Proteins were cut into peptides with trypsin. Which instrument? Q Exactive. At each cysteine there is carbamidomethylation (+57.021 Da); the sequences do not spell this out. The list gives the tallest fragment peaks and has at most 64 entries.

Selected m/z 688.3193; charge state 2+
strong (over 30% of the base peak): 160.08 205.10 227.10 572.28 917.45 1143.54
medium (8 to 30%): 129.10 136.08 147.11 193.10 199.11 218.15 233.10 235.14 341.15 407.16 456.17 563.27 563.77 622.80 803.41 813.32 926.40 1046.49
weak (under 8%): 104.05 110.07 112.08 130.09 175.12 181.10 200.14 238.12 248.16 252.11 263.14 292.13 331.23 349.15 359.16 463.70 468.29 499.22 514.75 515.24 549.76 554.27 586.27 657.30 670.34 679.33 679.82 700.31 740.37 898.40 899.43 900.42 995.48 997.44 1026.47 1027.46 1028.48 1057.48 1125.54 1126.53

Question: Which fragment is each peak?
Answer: 147.11 -> y1; 218.15 -> y2; 331.23 -> y3; 468.29 -> y4; 803.41 -> y7; 917.45 -> y8; 1046.49 -> y9; 1143.54 -> y10; 572.28 -> y10^2+; 622.80 -> y11^2+; 233.10 -> b2; 129.10 -> y1-H2O; 130.09 -> y1-NH3; 200.14 -> y2-H2O; 899.43 -> y8-H2O; 900.42 -> y8-NH3; 1028.48 -> y9-H2O; 514.75 -> y9-H2O^2+; 515.24 -> y9-NH3^2+; 1125.54 -> y10-H2O; 1126.53 -> y10-NH3; 563.27 -> y10-H2O^2+; 563.77 -> y10-NH3^2+; 205.10 -> a2; 181.10 -> internal TP-H2O; 199.11 -> internal TP; 227.10 -> internal PE; 341.15 -> internal PEN; 456.17 -> internal PEND; 104.05 -> Imm-M; 110.07 -> Imm-H; 136.08 -> Imm-Y

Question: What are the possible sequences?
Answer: MTPENDGYHIAK
Certainty: almost certain, 99%

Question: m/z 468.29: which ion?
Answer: m/z 468.29: y4, the last 4 residues (HIAK), charge 1+.

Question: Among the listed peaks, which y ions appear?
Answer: y1, y2, y3, y4, y7, y8, y9, y10 and y11.

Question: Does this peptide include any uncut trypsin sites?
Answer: There are none.